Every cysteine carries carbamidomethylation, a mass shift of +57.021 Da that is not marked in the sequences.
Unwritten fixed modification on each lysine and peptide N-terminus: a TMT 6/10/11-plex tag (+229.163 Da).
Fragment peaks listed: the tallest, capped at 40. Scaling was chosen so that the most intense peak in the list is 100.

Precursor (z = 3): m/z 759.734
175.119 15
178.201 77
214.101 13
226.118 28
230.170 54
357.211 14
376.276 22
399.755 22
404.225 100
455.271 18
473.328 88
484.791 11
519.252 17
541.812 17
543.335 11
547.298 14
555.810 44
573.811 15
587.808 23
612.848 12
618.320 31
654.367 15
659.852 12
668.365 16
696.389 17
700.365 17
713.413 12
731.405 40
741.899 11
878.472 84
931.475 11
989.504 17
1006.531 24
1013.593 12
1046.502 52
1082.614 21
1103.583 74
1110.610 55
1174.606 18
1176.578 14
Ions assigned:
175.12,y1
404.23,y4
519.25,y5
618.32,y6
731.41,y7
878.47,y8
1006.53,y9
1103.58,y10
713.41,b4
357.21,b4^2
1174.61,b8
587.81,b8^2
700.37,b10^2
989.50,y9-17
696.39,b4-17
1110.61,b8-64
226.12,int(PQ)
230.17,tag ion
Best match: RPTELM[+15.9949]SNPQFIVDGATR - high, 99%
Molecular formula: C95[13C]4H162N27[15N]O31S; Theoretical neutral mass: 2276.1786 Da; Source protein: Calpain-1 catalytic subunit (Capn1, O35350); Protein positions: 87-104; Measured neutral mass: 2276.180 Da

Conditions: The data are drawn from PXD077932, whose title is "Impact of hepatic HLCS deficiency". The origin of the sample is Mus musculus. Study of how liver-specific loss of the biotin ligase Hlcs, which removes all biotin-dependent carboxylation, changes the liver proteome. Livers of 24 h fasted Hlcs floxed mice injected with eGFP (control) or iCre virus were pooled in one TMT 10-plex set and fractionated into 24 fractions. Experimental condition: run type: fraction series; material: liver; genotype: Hlcs floxed; time: 24 h fasted; tmt mix: eGFP-injected control and iCre-injected Hlcs liver knockout; fraction: 14. Protease: trypsin. Setup: Orbitrap Fusion Lumos, HCD.